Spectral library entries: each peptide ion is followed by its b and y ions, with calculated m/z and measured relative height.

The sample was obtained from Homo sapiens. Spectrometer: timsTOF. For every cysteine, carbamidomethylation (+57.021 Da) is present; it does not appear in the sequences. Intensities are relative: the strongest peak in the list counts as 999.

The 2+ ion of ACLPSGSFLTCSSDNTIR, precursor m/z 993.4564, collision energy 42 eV
1. 345.1591=843 b3
2. 618.3206=801 y5
3. 673.2974=999 b7
4. 705.3526=520 y6
5. 792.3846=947 y7
6. 820.3658=926 b8
7. 933.4499=500 b9
8. 952.4153=624 y8
9. 1034.4976=343 b10
10. 1053.4629=759 y9
11. 1166.5470=458 y10
12. 1194.5282=437 b11
13. 1313.6155=697 y11
14. 1457.6689=780 y13
15. 1544.7009=406 y14
16. 1641.7537=270 y15

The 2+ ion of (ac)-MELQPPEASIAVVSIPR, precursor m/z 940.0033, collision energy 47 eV
1. 272.1717=943 y2
2. 303.1009=467 b2
3. 416.1850=934 b3
4. 472.2878=541 y4
5. 571.3562=999 y5
6. 670.4246=439 y6
7. 741.4617=924 y7
8. 854.5458=794 y8
9. 941.5778=271 y9
10. 1012.6149=318 y10
11. 1238.7103=430 y12
12. 1335.7631=821 y13
13. 1463.8217=458 y14

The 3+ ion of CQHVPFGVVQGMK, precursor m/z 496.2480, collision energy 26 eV
1. 278.1533=911 y2
2. 335.1747=509 y3
3. 385.1761=509 b6²⁺
4. 426.1554=999 b3
5. 433.2336=471 y8²⁺
6. 463.2211=654 b8²⁺
7. 463.2333=792 y4
8. 481.7600=534 y9²⁺
9. 525.2238=817 b4
10. 562.3018=465 y5
11. 599.8237=553 y11²⁺
12. 661.3702=578 y6
13. 718.3916=710 y7
14. 769.3450=314 b6
15. 826.3665=346 b7
16. 865.4600=565 y8
17. 925.4349=434 b8
18. 962.5128=157 y9
19. 1024.5033=314 b9

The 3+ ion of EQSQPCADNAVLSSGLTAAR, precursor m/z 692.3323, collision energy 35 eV
1. 246.1561=761 y2
2. 258.1085=556 b2
3. 345.1405=589 b3
4. 418.2408=734 y4
5. 438.2509=787 y9²⁺
6. 473.1991=318 b4
7. 531.3250=761 y5
8. 570.2518=787 b5
9. 588.3464=589 y6
10. 675.3784=258 y7
11. 730.2825=245 b6
12. 762.4105=496 y8
13. 801.3196=999 b7
14. 801.8989=569 y16²⁺
15. 875.4945=708 y9
16. 909.4442=556 y18²⁺
17. 974.5629=476 y10
18. 1101.4265=159 b10
19. 1200.4950=371 b11

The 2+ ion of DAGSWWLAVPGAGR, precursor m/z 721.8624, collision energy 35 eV
1. 331.1248=143 b4
2. 360.1990=273 y4
3. 457.2518=999 y5
4. 517.2042=218 b5
5. 556.3202=235 y6
6. 627.3573=369 y7
7. 703.2834=449 b6
8. 740.4413=428 y8
9. 816.3675=201 b7
10. 887.4046=348 b8
11. 926.5207=323 y9
12. 1112.6000=252 y10

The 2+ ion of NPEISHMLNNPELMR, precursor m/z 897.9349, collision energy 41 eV
1. 454.2296=308 b4
2. 645.3389=392 y5
3. 809.3610=999 b7
4. 986.5088=738 y8
5. 1036.4880=738 b9
6. 1117.5493=401 y9